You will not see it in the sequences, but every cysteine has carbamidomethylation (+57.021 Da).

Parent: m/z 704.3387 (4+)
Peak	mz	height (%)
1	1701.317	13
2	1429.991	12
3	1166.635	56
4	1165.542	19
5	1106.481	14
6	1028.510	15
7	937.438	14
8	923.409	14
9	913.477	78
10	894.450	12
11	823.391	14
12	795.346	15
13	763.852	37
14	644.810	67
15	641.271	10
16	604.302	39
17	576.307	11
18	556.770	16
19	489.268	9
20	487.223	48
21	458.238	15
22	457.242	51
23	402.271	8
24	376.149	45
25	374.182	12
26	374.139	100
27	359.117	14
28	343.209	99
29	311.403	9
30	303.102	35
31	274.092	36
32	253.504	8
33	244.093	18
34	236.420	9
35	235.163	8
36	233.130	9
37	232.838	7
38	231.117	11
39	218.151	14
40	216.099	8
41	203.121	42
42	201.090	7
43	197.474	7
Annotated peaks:
* 343.209 = y3
* 458.238 = y4
* 913.477 = y8
* 457.242 = y8 2+
* 1028.510 = y9
* 644.810 = y11 2+
* 231.117 = b2
* 604.302 = b5
* 556.770 = b10 2+
* 763.852 = b14 2+
* 1165.542 = y21-H2O 2+
* 1106.481 = b20-NH3 2+
* 203.121 = a2
* 576.307 = a5
* 376.149 = int(DPY)
Suggested sequence: VMVHHPQGPELDADPYDPTEKDPAR, fairly high, 90%
Molecular formula: C122H184N34O41S
Cleavages seen: 8 of 24
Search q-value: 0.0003
From protein: CCAAT-binding factor domain-containing protein (Noc4l, Q3T9T2)
Species: Mus musculus
Stretches of unproven order: V1-M2, V3-H5, P6-E10, L11-D14, P15-Y16, P18-K21, P23-R25

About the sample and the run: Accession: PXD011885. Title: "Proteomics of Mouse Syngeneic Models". Species sampled: Mus musculus. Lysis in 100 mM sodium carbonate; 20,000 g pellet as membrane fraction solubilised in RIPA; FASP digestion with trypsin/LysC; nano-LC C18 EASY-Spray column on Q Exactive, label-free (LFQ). Conditions of this sample: strain: EMT6; tumor type: breast cancer; extract: membrane-enriched fraction. The proteins had been digested by trypsin. Fragmentation: HCD; instrument: Q Exactive.